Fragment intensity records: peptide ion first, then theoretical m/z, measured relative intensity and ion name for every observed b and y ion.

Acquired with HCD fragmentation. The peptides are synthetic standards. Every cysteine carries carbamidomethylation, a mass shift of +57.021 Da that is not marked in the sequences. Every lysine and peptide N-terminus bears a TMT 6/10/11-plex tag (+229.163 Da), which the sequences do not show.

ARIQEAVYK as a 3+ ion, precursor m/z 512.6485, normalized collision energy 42
(229.16; 23) [b2++]
(270.17; 2) [y2++]
(285.70; 3) [b3++]
(301.21; 6) [b1]
(319.71; 2) [y3++]
(349.73; 11) [b4++]
(376.28; 66) [y1]
(414.25; 40) [b5++]
(449.77; 38) [b6++]
(457.31; 7) [b2]
(499.30; 24) [b7++]
(539.34; 100) [y2]
(570.39; 14) [b3]
(580.83; 7) [b8++]
(618.37; 1) [y8++]
(638.41; 29) [y3]
(698.45; 3) [b4]
(709.44; 24) [y4]
(827.49; 13) [b5]
(838.49; 8) [y5]
(898.53; 15) [b6]
(966.55; 3) [y6]
(997.60; 12) [b7]
(1079.63; 2) [y7]
(1160.66; 4) [b8]

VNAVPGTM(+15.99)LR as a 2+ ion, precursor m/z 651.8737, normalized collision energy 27
(175.12; 25) [y1]
(288.20; 5) [y2]
(329.24; 48) [b1]
(443.28; 17) [b2]
(514.32; 29) [b3]
(613.39; 100) [b4]
(690.36; 29) [y6]
(767.46; 3) [b6]
(789.43; 6) [y7]
(860.47; 7) [y8]
(868.51; 5) [b7]
(974.51; 16) [y9]
(1015.54; 2) [b8]

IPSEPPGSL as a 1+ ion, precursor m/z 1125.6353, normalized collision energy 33
(343.25; 52) [b1]
(373.21; 12) [y4]
(440.31; 2) [b2]
(470.26; 100) [y5]
(527.34; 7) [b3]
(599.30; 1) [y6]
(656.38; 47) [b4]
(753.43; 5) [b5]
(783.39; 19) [y8]
(907.51; 1) [b7]
(994.54; 2) [b8]

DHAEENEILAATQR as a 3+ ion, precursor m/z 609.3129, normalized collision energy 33
(175.12; 5) [y1]
(241.63; 7) [b2++]
(277.15; 8) [b3++]
(303.18; 2) [y2]
(330.20; 1) [y6++]
(341.67; 23) [b4++]
(345.20; 4) [b1]
(404.23; 6) [y3]
(406.19; 23) [b5++]
(463.21; 48) [b6++]
(475.26; 20) [y4]
(482.26; 14) [b2]
(527.74; 100) [b7++]
(546.30; 47) [y5]
(553.29; 10) [b3]
(584.28; 10) [b8++]
(640.82; 2) [b9++]
(659.38; 51) [y6]
(682.34; 8) [b4]
(772.47; 13) [y7]
(811.38; 5) [b5]
(901.51; 3) [y8]
(925.42; 2) [b6]
(1015.55; 2) [y9]
(1054.46; 5) [b7]

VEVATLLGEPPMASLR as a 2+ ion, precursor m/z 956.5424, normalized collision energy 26
(175.12; 6) [y1]
(329.24; 12) [b1]
(458.28; 11) [b2]
(557.35; 9) [b3]
(628.39; 17) [b4]
(729.43; 11) [b5]
(771.42; 89) [y7]
(842.52; 24) [b6]
(900.46; 8) [y8]
(955.60; 51) [b7]
(957.48; 62) [y9]
(1012.62; 14) [b8]
(1070.57; 33) [y10]
(1141.67; 100) [b9]
(1183.65; 13) [y11]
(1284.70; 25) [y12]
(1355.74; 24) [y13]
(1454.80; 12) [y14]
(1583.85; 22) [y15]

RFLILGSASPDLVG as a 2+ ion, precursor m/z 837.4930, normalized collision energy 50
(175.11; 27) [y2]
(386.27; 100) [b1]
(508.83; 83) [b7++]
(533.34; 41) [b2]
(544.34; 22) [b8++]
(646.42; 78) [b3]
(759.51; 59) [b4]
(872.59; 17) [b5]
(929.61; 37) [b6]
(1016.65; 20) [b7]
(1087.68; 7) [b8]
(1386.79; 15) [b11]

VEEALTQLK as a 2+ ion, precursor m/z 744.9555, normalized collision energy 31
(329.24; 43) [b1]
(376.28; 71) [y1]
(458.28; 100) [b2]
(489.36; 38) [y2]
(587.32; 36) [b3]
(617.42; 27) [y3]
(658.36; 38) [b4]
(718.47; 53) [y4]
(771.45; 46) [b5]
(831.55; 34) [y5]
(872.49; 32) [b6]
(902.59; 44) [y6]
(1000.55; 34) [b7]
(1031.63; 38) [y7]
(1113.64; 46) [b8]
(1160.67; 76) [y8]